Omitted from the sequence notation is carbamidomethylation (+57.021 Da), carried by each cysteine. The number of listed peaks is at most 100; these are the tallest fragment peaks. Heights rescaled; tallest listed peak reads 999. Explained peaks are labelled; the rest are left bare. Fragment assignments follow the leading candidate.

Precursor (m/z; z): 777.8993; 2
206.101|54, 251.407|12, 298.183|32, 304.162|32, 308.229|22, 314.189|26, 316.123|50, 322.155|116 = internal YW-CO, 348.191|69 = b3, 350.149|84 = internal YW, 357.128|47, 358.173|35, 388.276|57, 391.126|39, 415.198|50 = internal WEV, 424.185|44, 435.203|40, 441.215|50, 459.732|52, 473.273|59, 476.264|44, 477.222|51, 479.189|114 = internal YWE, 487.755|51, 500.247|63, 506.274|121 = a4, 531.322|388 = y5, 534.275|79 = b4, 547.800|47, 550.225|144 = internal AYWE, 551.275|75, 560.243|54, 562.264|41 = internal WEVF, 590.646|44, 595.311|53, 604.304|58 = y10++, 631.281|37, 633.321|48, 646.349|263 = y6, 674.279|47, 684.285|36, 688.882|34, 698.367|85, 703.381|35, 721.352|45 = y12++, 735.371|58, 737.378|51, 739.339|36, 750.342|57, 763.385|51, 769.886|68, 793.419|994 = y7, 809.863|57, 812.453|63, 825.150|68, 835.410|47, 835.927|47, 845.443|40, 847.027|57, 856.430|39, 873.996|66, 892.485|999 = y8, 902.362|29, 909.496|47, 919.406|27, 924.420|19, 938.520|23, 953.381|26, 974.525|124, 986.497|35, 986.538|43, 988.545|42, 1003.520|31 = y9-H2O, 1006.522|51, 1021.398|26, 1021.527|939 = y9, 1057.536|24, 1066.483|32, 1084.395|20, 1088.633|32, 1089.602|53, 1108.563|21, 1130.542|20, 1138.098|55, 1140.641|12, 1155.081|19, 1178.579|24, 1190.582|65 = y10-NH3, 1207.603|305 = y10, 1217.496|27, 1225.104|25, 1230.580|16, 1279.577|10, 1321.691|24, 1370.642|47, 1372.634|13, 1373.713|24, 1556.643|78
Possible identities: {"IAYWEVFDGSVIR": "99%"}
Modified residues: none; Mass error: -2.4 ppm; Intensity explained: 60%; Taxon: Mus musculus; Precursor neutral mass: 1553.784 Da; Stretches of unproven order: A2-Y3, G9-R13

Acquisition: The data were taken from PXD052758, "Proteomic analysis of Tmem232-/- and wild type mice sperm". The sample analysed here came from Mus musculus. The sample: material: sperm from caudal epididymis; time: 8 weeks old; multiplexed genotypes: Tmem232 knockout and wild type. Enzymatic digestion was performed using trypsin. Instrument = timsTOF Pro. Multiply charged fragments may be listed at their singly charged m/z, since the data were charge-deconvoluted.